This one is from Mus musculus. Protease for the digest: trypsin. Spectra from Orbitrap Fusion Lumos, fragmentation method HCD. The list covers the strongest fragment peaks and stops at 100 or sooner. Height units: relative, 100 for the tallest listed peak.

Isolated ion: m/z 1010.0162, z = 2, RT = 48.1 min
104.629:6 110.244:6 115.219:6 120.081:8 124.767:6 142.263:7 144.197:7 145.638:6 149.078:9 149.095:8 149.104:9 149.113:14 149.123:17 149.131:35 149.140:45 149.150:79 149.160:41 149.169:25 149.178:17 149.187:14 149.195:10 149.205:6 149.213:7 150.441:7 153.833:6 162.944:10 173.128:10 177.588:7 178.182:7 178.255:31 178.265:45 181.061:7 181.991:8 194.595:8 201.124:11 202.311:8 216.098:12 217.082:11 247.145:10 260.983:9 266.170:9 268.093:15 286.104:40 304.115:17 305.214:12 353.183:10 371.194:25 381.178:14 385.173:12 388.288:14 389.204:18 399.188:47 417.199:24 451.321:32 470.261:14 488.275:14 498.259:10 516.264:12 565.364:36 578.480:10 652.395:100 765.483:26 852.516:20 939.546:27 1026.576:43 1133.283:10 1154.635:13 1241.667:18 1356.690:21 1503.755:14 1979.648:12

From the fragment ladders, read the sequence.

Precursor m/z = 1010.0162, charge = 2+, neutral mass = 2018.018 Da.

y ions read from the C-terminal end; the starting point is water plus a proton (19.018):
y1 451.321: +432.303 = K(+304.21)
y2 565.364: +114.043 = N
y3 652.395: +87.031 = S
y4 765.483: +113.088 = L/I
y5 852.516: +87.033 = S
y6 939.546: +87.030 = S
y7 1026.576: +87.030 = S
y8 1154.635: +128.059 = Q
y9 1241.667: +87.032 = S
y10 1356.690: +115.023 = D
y11 1503.755: +147.065 = F
Mass difference, last y ion to MH+: 515.27 = a stretch that the mass alone does not identify

The b ions, taken from the N-terminus, build up from a proton (1.007):
b2 217.082: +216.075 = maybe D + T, or E + S; order not shown
b3 304.115: +87.033 = S
b4 417.199: +113.084 = L/I
b5 516.264: +99.065 = V

These steps get as far as [216.075 Da]SLVFDSQSSSLSNK(tmtpro), leaving the gaps open. Mass does not tell L from I, so L stands for either.

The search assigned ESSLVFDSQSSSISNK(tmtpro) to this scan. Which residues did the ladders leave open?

216.075 Da is ES, whose residues add up to 216.075.
Peptide mass: 2018.013 Da (calculated).

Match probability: 99%
Ions assigned: 120.081 (imm. F), 173.128 (SL-CO internal), 201.124 (SL internal), 216.098 (SQ internal), 217.082 (b2), 247.145 (VF internal), 286.104 (b3-H2O), 304.115 (b3), 305.214 (tag ion), 389.204 (a4), 399.188 (b4-H2O), 417.199 (b4), 451.321 (y1), 488.275 (a5), 498.259 (b5-H2O), 516.264 (b5), 565.364 (y2), 652.395 (y3), 765.483 (y4), 852.516 (y5), 939.546 (y6), 1026.576 (y7), 1154.635 (y8), 1241.667 (y9), 1356.690 (y10), 1503.755 (y11)